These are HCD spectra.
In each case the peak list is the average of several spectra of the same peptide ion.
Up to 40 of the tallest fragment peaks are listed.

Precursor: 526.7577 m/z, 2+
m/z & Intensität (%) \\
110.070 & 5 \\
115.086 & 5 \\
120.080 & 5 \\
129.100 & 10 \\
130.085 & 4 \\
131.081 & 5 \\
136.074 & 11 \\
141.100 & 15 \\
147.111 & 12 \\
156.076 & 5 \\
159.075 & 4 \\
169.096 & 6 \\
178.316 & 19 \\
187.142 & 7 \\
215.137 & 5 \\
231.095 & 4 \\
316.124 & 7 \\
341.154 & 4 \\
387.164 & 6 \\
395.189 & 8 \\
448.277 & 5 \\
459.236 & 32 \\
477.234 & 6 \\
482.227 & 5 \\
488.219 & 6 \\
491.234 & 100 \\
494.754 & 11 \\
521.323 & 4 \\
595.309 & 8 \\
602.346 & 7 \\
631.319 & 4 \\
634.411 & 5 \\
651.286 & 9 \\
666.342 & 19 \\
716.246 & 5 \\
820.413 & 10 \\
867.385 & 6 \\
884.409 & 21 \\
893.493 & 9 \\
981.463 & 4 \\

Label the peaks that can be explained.
147.111 y1 +K | 448.277 y4 +TSL | 595.309 y5 +M(+15.99) | 666.342 y6 +A | 884.409 y7 +W(+31.99) | 981.463 y8 +P | 491.234 y8^2 | 169.096 b2 +AP | 387.164 b3 +W(+31.99) | 129.100 y1-H2O | 130.085 y1-NH3 | 602.346 y6-CH4SO | 820.413 y7-CH4SO | 867.385 y7-NH3 | 459.236 y8-CH4SO^2 | 482.227 y8-H2O^2 | 141.100 a2 | 494.754 parent-CH4SO^2 | 316.124 int PW(+31.99)

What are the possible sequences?
APW(+31.99)AM(+15.99)TSLK (99%)

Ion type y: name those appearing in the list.
y1, y4, y5, y6, y7 and y8.